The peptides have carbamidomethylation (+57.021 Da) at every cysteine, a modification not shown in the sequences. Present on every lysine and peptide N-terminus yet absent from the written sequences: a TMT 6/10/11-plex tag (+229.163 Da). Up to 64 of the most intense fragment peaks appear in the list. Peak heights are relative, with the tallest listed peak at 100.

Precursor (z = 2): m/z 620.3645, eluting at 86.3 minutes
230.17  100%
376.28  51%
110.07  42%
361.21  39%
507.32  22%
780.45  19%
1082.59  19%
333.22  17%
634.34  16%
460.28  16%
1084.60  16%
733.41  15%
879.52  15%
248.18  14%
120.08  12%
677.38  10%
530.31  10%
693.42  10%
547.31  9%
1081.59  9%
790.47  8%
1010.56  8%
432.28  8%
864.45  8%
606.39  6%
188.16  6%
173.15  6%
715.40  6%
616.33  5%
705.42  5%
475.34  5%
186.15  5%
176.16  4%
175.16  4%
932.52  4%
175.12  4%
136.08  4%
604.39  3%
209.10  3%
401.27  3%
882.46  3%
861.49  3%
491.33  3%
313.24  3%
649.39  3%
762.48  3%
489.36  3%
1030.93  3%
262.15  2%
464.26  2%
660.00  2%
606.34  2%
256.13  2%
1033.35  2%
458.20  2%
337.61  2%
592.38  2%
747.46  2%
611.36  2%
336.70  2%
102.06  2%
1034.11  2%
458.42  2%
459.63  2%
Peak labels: y1 (376.28) | y2 (507.32) | y3 (606.39) | y4 (693.42) | y5 (780.45) | y6 (879.52) | b1 (361.21) | b2 (460.28) | b3 (547.31) | b4 (634.34) | b5 (733.41) | b6 (864.45) | b4-H2O (616.33) | b5-H2O (715.40) | a1 (333.22) | a2 (432.28) | a5 (705.42) | p-H2O++ (611.36) | tag ion (230.17)
First choice: MVSSVMK
P(correct): 99%
Matched intensity: 59%

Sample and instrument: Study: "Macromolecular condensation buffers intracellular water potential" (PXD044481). Source organism: Mus musculus. Recorded for this sample: material: primary lung fibroblasts; tmt channels: control, hypoosmotic, hyperosmotic, low temperature, high temperature (duplicates) mixed in one run. Peptides were produced with trypsin as the protease. Instrument: Q Exactive (fragmentation by HCD).